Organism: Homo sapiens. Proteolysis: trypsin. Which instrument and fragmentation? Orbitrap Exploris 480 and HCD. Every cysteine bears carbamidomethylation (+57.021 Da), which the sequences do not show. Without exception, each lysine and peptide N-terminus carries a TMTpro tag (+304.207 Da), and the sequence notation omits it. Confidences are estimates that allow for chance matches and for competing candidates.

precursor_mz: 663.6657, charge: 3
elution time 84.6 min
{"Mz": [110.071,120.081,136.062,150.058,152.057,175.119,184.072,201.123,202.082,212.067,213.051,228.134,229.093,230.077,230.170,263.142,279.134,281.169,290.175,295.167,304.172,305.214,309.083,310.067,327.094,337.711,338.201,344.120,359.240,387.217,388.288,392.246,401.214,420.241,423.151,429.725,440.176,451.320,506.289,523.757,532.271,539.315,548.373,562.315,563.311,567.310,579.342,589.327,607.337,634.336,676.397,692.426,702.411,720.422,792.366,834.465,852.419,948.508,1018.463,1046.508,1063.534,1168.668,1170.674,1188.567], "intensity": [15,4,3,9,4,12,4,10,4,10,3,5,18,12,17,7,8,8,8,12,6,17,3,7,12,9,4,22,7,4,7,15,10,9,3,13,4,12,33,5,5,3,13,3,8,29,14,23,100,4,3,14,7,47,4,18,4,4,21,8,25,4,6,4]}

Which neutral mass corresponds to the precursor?
1987.975 Da. Working: subtract the proton mass 1.00728 from the m/z, then multiply by 3.

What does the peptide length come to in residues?
15 residues in total.

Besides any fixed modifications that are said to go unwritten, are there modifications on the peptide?
No modification to report.

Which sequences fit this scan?
DFPHGIPECGTDALR - secure

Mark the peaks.
110.071 (imm(H)) | 120.081 (imm(F)) | 175.119 (y1) | 305.214 (intact tag) | 359.240 (y3) | 392.246 (a1) | 401.214 (b4^2) | 420.241 (b1) | 429.725 (b5^2) | 539.315 (a2) | 567.310 (b2) | 792.366 (y7) | 1018.463 (y9) | 1188.567 (y11)